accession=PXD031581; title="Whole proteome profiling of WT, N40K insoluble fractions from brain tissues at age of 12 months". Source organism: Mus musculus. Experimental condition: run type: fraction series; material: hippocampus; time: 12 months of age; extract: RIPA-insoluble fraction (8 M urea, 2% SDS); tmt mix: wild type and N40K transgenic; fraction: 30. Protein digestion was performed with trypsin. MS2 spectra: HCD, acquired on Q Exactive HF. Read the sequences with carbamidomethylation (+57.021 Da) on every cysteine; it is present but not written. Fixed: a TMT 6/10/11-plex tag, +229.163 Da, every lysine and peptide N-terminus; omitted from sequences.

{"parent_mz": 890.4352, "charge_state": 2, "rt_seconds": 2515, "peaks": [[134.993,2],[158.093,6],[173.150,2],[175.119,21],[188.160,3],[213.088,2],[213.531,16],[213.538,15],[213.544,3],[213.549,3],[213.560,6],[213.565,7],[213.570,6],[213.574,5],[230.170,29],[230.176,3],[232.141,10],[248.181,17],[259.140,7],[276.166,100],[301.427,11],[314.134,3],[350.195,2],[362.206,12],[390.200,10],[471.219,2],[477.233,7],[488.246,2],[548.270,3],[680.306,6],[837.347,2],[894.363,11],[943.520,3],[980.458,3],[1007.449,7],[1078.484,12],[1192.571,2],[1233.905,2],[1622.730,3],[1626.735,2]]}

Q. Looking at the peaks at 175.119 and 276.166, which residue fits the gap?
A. They sit 101.047 apart, and that matches threonine (T) (residue mass 101.048).

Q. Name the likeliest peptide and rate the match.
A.
1. CSACEGLALTPDTR, 99%

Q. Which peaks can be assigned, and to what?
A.
276.166	y(2)
230.170	intact tag
175.119	y(1)
362.206	a(1)
1078.484	b(8)
894.363	b(6)
390.200	b(1)
477.233	b(2)
1007.449	b(7)
259.140	y(2)-17
158.093	y(1)-17
943.520	y(9)
548.270	b(3)
314.134	internal TPD
471.219	y(4)-17
213.088	internal PD
837.347	b(5)
488.246	y(4)

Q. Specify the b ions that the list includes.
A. b1, b2, b3, b5, b6, b7 and b8.